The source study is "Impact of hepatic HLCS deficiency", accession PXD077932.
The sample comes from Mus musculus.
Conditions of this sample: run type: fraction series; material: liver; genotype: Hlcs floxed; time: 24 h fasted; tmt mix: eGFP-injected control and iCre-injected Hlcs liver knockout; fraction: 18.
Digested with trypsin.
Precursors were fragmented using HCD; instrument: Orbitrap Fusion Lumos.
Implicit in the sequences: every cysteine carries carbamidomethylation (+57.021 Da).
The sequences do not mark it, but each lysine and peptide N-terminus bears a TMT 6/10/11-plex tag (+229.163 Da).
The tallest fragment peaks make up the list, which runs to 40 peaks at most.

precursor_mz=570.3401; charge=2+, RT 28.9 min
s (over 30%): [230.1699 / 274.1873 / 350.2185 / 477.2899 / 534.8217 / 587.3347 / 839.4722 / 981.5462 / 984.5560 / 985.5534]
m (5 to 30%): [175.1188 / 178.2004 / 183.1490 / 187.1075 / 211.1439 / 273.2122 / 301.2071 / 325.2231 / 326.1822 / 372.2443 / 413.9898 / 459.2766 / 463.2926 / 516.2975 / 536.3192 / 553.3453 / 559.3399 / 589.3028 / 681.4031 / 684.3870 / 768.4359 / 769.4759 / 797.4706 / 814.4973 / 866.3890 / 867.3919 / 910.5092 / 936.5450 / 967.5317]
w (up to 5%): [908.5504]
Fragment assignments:
mz,ion
183.1490,PL-CO internal
187.1075,y2
211.1439,PL internal
230.1699,whole tag
273.2122,a1
301.2071,b1
326.1822,y3-NH3
372.2443,b2
459.2766,b3
477.2899,b8 2+
516.2975,b4
536.3192,y5-NH3
553.3453,y5
559.3399,a5
587.3347,b5
681.4031,y7
684.3870,b6
768.4359,y8
769.4759,a7
797.4706,b7
839.4722,y9
936.5450,b8-NH3
Peptide: AASGAPLRPA 99%
PTMs: only the fixed ones
Molecular formula: C47[13C]4H87N14[15N]O14
Mass error: -0.4 ppm
Share of listed intensity explained: 52%
Bond coverage: 8 of 9
Source protein: Aflatoxin B1 aldehyde reductase member 2 (Akr7a2, Q8CG76)
Species: Mus musculus
Neutral mass: 1138.666 Da
Peptide ends: one end was not made by the enzyme
Residues the ladder does not order: P9-A10